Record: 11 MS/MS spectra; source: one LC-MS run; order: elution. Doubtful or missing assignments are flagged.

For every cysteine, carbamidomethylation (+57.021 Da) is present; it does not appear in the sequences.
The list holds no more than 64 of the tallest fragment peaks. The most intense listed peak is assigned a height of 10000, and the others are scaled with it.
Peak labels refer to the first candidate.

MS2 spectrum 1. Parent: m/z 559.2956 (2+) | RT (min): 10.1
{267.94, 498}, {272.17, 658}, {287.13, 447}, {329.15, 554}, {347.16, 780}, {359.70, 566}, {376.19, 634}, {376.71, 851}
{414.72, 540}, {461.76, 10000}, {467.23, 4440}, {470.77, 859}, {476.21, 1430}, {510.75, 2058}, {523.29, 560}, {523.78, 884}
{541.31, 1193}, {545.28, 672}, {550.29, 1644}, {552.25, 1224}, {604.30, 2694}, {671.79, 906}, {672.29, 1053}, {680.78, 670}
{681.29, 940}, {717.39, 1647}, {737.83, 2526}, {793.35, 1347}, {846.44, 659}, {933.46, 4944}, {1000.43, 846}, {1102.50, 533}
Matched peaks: y3 (347.16), y7-H2O^2+ (414.72), y8^2+ (467.23), y4 (476.21), y9^2+ (523.78), prec-H2O^2+ (550.29), y5 (604.30), y6 (717.39), y7 (846.44), y8 (933.46)
Best candidate: ALSEIKEGDR, secure
Cleavages seen: 7 of 9 | From protein: Ribosomal protein S1 family protein (MXAN_3559, Q1D6H1) | Protein's organism: Myxococcus xanthus

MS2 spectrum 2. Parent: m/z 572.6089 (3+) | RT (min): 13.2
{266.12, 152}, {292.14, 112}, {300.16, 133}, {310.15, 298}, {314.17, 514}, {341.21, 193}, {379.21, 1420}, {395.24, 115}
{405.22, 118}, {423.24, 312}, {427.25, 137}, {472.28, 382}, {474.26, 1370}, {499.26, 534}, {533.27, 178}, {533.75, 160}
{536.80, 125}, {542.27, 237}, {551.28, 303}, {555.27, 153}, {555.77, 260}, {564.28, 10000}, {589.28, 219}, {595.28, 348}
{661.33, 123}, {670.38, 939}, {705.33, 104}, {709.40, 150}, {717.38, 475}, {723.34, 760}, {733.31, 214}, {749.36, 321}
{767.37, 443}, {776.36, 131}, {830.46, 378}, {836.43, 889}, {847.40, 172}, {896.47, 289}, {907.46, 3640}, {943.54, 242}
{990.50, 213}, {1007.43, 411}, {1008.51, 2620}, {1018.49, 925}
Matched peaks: b4 (499.26), y5 (533.27), y6 (661.33), b6 (709.40), y7 (776.36), y8 (847.40), y9 (1007.43)
Best candidate: LRDNPICADQESAAR, probable
Cleavages seen: 6 of 14 | From protein: Phosphoribosylformylglycinamidine synthase (purL, Q1D9V4) | Protein's organism: Myxococcus xanthus
Another precursor seems to contribute: AELLKDPETK (2+, m/z 572.32): b3 (314.17), b4 (427.25), y4 (474.26), y5 (589.28), b6 (670.38), y6 (717.38), y7 (830.46), b8 (896.47)

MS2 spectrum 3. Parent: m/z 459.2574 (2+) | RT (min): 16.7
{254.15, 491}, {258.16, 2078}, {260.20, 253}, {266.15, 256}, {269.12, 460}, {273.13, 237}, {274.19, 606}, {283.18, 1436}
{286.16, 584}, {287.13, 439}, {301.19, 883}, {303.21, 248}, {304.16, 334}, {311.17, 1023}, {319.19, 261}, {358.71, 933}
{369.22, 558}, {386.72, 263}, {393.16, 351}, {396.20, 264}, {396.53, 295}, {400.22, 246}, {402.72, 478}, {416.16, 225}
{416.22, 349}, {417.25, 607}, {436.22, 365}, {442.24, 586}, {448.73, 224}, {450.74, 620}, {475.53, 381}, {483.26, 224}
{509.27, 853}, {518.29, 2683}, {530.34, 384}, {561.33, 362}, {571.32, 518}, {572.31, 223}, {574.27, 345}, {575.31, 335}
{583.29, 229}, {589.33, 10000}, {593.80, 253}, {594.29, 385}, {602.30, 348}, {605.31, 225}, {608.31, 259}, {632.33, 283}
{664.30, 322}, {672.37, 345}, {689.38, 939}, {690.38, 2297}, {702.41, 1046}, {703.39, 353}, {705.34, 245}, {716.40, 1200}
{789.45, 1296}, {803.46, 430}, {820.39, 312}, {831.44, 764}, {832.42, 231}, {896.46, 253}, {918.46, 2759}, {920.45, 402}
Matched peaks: y2-NH3 (287.13), y2 (304.16), b4-H2O (311.17), b5 (400.22), y3 (417.25), prec-NH3^2+ (450.74), b6-H2O (483.26), y4 (518.29), y5-H2O (571.32), y5 (589.33), y6 (702.41), y7 (789.45)
Best candidate: GASLATLER, secure
Cleavages seen: 6 of 8 | From protein: Tetratricopeptide repeat protein (MXAN_3218, Q1D7F6) | Protein's organism: Myxococcus xanthus

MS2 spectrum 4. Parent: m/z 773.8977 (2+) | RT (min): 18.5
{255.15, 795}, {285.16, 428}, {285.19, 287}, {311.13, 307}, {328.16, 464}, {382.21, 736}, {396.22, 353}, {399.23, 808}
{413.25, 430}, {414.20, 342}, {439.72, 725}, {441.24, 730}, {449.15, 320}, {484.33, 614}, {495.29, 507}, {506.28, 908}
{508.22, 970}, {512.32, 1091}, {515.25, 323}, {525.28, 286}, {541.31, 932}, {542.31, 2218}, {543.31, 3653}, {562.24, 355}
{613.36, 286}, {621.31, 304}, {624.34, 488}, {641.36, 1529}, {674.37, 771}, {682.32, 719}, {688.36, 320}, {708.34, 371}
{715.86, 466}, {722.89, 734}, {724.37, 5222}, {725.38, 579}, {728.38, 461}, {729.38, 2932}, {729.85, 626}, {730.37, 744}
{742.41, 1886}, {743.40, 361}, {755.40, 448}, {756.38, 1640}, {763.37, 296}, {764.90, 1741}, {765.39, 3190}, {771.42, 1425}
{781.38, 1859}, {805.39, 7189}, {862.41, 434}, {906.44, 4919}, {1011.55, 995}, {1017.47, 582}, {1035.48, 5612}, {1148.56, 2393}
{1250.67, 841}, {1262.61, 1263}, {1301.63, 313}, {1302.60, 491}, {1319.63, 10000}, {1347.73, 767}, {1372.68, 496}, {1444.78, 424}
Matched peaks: GNL internal (285.16), b3 (285.19), b4-NH3 (382.21), b4 (399.23), KGNL internal (413.25), GNLE internal (414.20), a5 (484.33), b5-NH3 (495.29), y4 (508.22), b5 (512.32), y5 (621.31), b6-NH3 (624.34), b6 (641.36), y6 (708.34), y13-NH3^2+ (715.86), y13^2+ (724.37), b7-NH3 (725.38), b7 (742.41), prec-H2O^2+ (764.90), prec-NH3^2+ (765.39), y7 (805.39), y8 (906.44), y9-H2O (1017.47), y9 (1035.48), y10 (1148.56), y11 (1262.61), y12-H2O (1301.63), y12-NH3 (1302.60), y12 (1319.63), b13 (1372.68)
Best candidate: VKGNLETPSLSMDR, secure
Cleavages seen: 11 of 13 | From protein: Cell shape determination protein CcmA (MXAN_7475, Q1CVJ5) | Protein's organism: Myxococcus xanthus
Another precursor seems to contribute: HASLTGDVPPPPAAPPDVKAEQK (3+, m/z 774.74): b7 (682.32), b8 (781.38), y9 (1011.55), y12 (1250.67), y13 (1347.73), y14 (1444.78)

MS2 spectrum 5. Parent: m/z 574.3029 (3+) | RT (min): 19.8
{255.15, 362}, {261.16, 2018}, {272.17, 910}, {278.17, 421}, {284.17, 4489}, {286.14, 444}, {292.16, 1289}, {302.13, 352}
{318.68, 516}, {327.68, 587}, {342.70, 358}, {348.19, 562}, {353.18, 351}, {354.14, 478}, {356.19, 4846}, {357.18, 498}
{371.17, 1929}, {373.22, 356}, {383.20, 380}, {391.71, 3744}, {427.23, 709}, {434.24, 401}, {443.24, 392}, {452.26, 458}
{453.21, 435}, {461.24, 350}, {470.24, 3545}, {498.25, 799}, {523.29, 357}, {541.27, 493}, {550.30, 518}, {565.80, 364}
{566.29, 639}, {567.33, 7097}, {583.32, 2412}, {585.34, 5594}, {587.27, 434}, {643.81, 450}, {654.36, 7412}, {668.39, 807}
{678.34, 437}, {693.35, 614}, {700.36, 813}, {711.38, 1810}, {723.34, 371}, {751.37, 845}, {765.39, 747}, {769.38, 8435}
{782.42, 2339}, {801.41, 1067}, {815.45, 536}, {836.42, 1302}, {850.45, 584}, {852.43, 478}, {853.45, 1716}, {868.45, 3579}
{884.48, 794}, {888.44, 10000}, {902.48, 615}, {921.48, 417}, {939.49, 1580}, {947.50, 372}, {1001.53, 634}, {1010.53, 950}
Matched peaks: y2-NH3 (255.15), y2 (272.17), y5^2+ (284.17), AVD internal (286.14), VDS internal (302.13), y6-H2O^2+ (318.68), y6^2+ (327.68), b3-NH3 (354.14), y3-NH3 (356.19), b3 (371.17), y3 (373.22), b4-NH3 (453.21), y9-H2O^2+ (461.24), y5-NH3 (550.30), b5-NH3 (566.29), y5 (567.33), b5 (583.32), y6 (654.36), b6 (711.38), y7-H2O (751.37), b7-NH3 (765.39), y7 (769.38), b7 (782.42), b8-NH3 (836.42), y8-H2O (850.45), b8 (853.45), y8 (868.45), y9-H2O (921.48), y9 (939.49), y10 (1010.53)
Best candidate: NQQVIQAAVDSPPTPR, secure
Cleavages seen: 10 of 15 | From protein: ABC-three component systems C-terminal domain-containing protein (MXAN_1904, Q1DB24) | Protein's organism: Myxococcus xanthus
Another precursor seems to contribute: FISTDPALER (2+, m/z 574.80): b2 (261.16), b3 (348.19), y5 (585.34), y6 (700.36), y7 (801.41), y8 (888.44), y9 (1001.53)

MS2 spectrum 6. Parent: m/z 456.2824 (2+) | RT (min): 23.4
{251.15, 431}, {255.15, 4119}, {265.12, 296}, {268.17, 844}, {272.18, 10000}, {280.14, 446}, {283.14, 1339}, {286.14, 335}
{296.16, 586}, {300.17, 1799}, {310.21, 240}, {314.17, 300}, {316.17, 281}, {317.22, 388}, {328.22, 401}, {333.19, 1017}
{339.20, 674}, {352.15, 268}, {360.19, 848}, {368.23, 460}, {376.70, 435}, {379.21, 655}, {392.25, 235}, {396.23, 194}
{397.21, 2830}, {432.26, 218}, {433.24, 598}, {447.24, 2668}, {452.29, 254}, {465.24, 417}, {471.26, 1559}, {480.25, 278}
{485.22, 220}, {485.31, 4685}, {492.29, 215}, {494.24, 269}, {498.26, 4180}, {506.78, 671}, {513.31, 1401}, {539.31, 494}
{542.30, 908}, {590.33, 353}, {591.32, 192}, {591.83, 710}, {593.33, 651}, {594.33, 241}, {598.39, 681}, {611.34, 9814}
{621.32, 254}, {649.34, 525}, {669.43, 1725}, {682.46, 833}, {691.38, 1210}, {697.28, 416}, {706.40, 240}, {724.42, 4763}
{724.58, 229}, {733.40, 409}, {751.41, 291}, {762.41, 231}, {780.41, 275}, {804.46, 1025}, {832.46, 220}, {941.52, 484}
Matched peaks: b3-H2O (296.16), b3 (314.17), y3 (317.22), y5 (485.31), y6 (598.39), y7 (669.43)
Best candidate: ELALPAVAK, probable
Cleavages seen: 4 of 8 | From protein: Aromatic amino acid hydroxylase, biopterin-dependent (MXAN_5127, Q1D242) | Protein's organism: Myxococcus xanthus
Another precursor seems to contribute: ADVAAHITGTVWK (3+, m/z 456.91): b3 (286.14), y2 (333.19), y3 (432.26), y5 (590.33), y6 (691.38), y7 (804.46), y8 (941.52)

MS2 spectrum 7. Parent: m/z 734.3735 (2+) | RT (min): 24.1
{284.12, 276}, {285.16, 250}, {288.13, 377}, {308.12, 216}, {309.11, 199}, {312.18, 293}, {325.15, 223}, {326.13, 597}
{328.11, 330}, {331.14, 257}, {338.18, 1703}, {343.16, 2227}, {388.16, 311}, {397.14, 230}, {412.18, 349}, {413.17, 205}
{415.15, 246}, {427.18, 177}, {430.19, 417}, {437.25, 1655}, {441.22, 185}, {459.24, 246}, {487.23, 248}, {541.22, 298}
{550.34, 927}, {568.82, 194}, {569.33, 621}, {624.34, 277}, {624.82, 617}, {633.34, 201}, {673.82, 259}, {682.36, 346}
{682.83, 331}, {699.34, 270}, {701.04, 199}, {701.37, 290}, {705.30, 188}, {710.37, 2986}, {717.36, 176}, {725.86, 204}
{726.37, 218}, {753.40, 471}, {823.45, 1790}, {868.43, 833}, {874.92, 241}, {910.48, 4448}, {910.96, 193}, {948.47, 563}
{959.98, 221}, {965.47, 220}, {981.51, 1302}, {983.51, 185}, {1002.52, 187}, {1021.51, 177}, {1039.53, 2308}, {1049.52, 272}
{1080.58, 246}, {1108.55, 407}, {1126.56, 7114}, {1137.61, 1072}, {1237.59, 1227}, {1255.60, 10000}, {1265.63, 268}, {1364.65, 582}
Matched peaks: y2 (312.18), b3 (331.14), b4 (388.16), y3 (441.22), a5 (459.24), b5 (487.23), y11-H2O^2+ (624.34), y11-NH3^2+ (624.82), y11^2+ (633.34), y5 (682.36), prec-NH3^2+ (725.86), y6 (753.40), y7 (868.43), y8 (981.51), y9 (1080.58)
Best candidate: AMQGVLDALQEHR, probable
Cleavages seen: 9 of 12 | From protein: Restriction/modification enzyme (MXAN_1808, Q1DBB9) | Protein's organism: Myxococcus xanthus

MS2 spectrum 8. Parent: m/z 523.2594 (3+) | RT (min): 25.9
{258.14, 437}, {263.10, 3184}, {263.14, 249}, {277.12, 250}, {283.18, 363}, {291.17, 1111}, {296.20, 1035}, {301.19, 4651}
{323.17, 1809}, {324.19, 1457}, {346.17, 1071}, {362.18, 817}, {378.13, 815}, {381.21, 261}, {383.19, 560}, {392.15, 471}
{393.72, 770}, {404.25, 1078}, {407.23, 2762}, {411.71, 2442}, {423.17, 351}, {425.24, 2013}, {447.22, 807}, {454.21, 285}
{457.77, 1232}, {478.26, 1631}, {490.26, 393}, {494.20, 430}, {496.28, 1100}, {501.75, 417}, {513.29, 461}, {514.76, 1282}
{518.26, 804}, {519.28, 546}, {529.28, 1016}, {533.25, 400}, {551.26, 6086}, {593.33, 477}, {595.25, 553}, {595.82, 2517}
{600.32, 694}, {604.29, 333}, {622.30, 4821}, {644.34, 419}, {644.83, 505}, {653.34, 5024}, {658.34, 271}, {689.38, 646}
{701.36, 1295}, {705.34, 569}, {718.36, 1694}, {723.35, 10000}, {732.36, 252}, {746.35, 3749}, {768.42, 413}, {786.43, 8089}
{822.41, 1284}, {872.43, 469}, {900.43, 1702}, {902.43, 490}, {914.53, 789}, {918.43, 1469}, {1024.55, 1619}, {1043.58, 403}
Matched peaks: ISG internal (258.14), b2 (263.10), KPG internal (283.18), y3 (291.17), b3 (378.13), PGLD internal (383.19), DFE internal (392.15), y8^2+ (393.72), y4 (404.25), y9^2+ (457.77), PGLDI internal (496.28), y10-H2O^2+ (513.29), y5 (519.28), y11^2+ (595.82), y12-H2O^2+ (644.34), y12-NH3^2+ (644.83), y12^2+ (653.34), y7 (689.38), y13-NH3^2+ (718.36), y8-H2O (768.42), y8 (786.43), y9 (914.53), y10 (1043.58)
Best candidate: DFDFEKPGLDISGK, secure
Cleavages seen: 9 of 13 | From protein: Rhs element Vgr family protein (MXAN_5573, Q1D0W1) | Protein's organism: Myxococcus xanthus

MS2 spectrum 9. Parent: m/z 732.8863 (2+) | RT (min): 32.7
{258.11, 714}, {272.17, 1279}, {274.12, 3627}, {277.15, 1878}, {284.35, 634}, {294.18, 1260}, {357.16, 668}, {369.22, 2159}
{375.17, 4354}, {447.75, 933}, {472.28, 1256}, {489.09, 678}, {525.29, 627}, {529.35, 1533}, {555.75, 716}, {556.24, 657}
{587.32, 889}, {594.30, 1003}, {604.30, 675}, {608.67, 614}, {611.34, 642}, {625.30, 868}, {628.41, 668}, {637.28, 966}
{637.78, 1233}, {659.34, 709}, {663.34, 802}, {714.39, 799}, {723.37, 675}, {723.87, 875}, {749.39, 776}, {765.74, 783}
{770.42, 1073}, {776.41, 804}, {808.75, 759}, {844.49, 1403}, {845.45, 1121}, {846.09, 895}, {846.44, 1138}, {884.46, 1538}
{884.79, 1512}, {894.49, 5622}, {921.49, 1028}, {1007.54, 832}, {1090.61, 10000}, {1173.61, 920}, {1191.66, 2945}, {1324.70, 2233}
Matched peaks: y2 (272.17), b2 (274.12), PVP internal (294.18), b3-H2O (357.16), y3 (369.22), b3 (375.17), y7^2+ (447.75), y10-H2O^2+ (587.32), y7 (894.49), y9 (1090.61), y10 (1191.66)
Best candidate: CLTPVPELWPPR, probable
Cleavages seen: 5 of 11 | From protein: DUF1444 domain-containing protein (MXAN_7048, Q1CWR2) | Protein's organism: Myxococcus xanthus

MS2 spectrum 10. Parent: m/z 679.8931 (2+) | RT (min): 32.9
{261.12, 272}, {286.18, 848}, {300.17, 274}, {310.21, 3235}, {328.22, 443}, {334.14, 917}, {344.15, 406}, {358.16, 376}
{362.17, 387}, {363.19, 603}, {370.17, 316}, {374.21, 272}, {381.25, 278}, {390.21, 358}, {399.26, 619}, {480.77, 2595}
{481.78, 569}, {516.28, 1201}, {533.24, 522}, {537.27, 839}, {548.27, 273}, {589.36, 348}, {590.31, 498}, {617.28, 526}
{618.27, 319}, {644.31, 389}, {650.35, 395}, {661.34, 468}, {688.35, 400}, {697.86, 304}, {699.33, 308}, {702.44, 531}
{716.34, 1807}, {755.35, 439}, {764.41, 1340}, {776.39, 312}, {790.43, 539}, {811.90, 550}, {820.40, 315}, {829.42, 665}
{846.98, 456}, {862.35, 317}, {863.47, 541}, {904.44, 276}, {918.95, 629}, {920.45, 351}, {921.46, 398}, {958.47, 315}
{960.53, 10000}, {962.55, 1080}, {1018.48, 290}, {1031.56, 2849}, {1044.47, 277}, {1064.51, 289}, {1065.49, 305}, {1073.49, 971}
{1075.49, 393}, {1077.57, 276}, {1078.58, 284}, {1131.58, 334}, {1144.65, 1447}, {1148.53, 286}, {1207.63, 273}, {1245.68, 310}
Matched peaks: b3-H2O (310.21), b3 (328.22), b4-H2O (381.25), y4 (390.21), b4 (399.26), y9^2+ (480.77), y10^2+ (516.28), y5 (537.27), y6 (650.35), y7 (764.41), y8 (863.47), y9 (960.53), y10 (1031.56), y11 (1144.65), y12 (1245.68)
Best candidate: ITIAPVNIFAGSR, secure
Cleavages seen: 9 of 12 | From protein: Helicase (MXAN_4279, Q1D4G9) | Protein's organism: Myxococcus xanthus

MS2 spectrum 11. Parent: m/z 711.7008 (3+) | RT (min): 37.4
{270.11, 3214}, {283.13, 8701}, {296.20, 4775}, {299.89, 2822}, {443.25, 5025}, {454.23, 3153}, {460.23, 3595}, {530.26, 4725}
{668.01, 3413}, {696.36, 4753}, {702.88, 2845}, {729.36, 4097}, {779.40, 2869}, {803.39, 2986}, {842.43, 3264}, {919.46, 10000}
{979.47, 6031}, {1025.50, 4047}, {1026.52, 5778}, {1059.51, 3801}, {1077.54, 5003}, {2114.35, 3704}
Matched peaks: y7^2+ (460.23), y9-H2O^2+ (530.26), y12^2+ (702.88), b7 (729.36), b8 (842.43), y7 (919.46), y9-H2O (1059.51), y9 (1077.54)
Best candidate: LPSSACILTLGTPEEFLER, uncertain

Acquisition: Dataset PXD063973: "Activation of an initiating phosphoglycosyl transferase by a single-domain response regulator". Sample: Myxococcus xanthus DK 1622. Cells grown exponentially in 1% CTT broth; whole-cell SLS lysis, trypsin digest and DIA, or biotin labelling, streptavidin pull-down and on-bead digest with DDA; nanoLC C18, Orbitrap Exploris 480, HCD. Conditions of this sample: strain: DK1622 background; material: cells. Enzyme used for proteolysis: trypsin. Instrument: Orbitrap Exploris 480 (fragmentation by HCD).